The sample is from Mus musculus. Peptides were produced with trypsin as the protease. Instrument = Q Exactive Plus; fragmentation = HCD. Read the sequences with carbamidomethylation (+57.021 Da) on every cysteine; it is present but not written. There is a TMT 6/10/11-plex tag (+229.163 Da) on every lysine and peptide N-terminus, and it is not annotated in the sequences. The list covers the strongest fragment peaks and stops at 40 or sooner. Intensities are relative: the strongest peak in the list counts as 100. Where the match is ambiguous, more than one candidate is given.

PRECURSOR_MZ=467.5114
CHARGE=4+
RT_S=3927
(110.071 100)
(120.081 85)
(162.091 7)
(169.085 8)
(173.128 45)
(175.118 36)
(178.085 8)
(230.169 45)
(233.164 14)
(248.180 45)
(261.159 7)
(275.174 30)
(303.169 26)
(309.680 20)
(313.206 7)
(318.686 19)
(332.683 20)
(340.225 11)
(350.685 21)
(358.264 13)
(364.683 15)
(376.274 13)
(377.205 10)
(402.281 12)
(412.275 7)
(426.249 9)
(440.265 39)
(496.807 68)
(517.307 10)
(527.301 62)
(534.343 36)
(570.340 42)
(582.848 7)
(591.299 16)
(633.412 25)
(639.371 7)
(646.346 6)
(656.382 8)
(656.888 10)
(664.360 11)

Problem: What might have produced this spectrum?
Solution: M(+15.99)VN(+0.98)HFIAEFKR - 0.98

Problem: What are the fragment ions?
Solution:
110.071 imm. H
120.081 imm. F
175.118 y1
230.169 whole tag
233.164 int. FI-CO
261.159 int. FI
340.225 y3^2
364.683 b4^2
377.205 b1
412.275 b2-CH4SO
426.249 y8^3
440.265 y5^2
496.807 y6^2
527.301 b3-CH4SO
570.340 y7^2
591.299 b3
664.360 b4-CH4SO

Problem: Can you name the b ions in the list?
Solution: b1, b3 and b4.

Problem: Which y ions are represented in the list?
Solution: y1, y3, y5, y6, y7 and y8.